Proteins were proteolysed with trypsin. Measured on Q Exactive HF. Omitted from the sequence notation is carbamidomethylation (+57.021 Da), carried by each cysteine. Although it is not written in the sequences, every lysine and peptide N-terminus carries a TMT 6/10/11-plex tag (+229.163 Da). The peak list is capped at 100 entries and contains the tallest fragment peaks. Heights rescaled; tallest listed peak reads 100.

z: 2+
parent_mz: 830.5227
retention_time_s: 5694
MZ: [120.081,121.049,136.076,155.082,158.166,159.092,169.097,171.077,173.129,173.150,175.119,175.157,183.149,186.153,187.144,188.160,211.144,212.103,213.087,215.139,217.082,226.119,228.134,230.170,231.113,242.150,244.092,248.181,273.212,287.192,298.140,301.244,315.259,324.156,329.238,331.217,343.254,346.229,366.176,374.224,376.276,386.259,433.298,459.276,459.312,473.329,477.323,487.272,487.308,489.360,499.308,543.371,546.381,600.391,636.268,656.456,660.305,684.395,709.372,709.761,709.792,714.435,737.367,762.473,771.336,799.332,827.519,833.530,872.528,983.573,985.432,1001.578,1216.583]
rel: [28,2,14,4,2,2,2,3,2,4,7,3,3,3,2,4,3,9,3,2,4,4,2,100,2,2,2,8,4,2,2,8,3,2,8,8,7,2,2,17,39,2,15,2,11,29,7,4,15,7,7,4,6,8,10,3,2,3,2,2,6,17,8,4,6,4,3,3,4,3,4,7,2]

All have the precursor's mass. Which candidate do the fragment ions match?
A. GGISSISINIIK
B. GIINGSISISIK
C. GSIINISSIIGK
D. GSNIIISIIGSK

C, sequence GSIINISSIIGK. Compare the matched b and y ions: 3 for A, 3 for B, 11 for C and 6 for D.

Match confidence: 99%
Interpreted peaks:
* 230.170 = cleaved tag
* 287.192 = b1
* 346.229 = a2
* 374.224 = b2
* 376.276 = y1
* 433.298 = y2
* 459.312 = a3
* 487.308 = b3
* 546.381 = y3
* 600.391 = b4
* 714.435 = b5
* 827.519 = b6
* 833.530 = y6
* 983.573 = b8-H2O
* 1001.578 = b8